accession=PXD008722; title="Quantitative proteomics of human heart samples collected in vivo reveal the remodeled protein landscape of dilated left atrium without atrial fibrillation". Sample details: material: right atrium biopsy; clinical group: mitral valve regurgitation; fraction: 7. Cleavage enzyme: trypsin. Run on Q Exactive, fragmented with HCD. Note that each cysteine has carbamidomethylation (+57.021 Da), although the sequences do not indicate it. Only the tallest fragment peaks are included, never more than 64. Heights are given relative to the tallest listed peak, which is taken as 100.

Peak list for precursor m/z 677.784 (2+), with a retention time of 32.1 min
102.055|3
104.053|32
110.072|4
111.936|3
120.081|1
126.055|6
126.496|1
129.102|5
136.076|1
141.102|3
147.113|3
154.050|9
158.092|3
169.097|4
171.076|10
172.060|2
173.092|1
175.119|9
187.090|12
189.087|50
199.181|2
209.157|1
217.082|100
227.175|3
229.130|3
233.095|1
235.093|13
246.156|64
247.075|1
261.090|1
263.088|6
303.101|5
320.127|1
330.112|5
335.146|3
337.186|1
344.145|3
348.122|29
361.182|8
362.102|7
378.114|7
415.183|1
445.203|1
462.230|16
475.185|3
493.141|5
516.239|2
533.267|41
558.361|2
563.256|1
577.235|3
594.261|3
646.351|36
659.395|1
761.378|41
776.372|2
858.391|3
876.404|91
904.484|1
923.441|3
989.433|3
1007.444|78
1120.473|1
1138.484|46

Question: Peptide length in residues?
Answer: It has 12 residues.

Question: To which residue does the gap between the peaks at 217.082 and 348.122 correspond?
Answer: That is a gap of 131.040, so it matches methionine (M) (residue mass 131.040).

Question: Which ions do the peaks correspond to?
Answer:
175.119 → y1 +R
246.156 → y2 +A
361.182 → y3 +D
462.230 → y4 +T
533.267 → y5 +A
646.351 → y6 +L
761.378 → y7 +D
876.404 → y8 +D
1007.444 → y9 +M
1138.484 → y10 +M
217.082 → b2 +SE
348.122 → b3 +M
158.092 → y1-NH3
229.130 → y2-NH3
445.203 → y4-NH3
516.239 → y5-NH3
858.391 → y8-H2O
989.433 → y9-H2O
1120.473 → y10-H2O
330.112 → b3-H2O
189.087 → a2
320.127 → a3
173.092 → internal AT
233.095 → internal EM-CO
235.093 → internal MM-CO
247.075 → internal MD
261.090 → internal EM
263.088 → internal MM
344.145 → internal DDL
362.102 → internal MDD
378.114 → internal MMD
415.183 → internal DDLA
475.185 → internal MDDL
493.141 → internal MMDD
102.055 → E immonium
104.053 → M immonium

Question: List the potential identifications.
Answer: SEMMDDLATDAR
Conf.: confident, 99%

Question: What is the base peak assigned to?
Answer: What appears at m/z 217.082 is b2, namely the first 2 residues (SE), charge 1+.

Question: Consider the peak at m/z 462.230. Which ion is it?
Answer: m/z: 462.230 | Ion: y4 | Description: the last 4 residues (TDAR), charge 1+

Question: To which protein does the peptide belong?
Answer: FAD-linked sulfhydryl oxidase ALR (GFER, P55789), residues 24 to 35.

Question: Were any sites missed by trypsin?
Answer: Count: 0.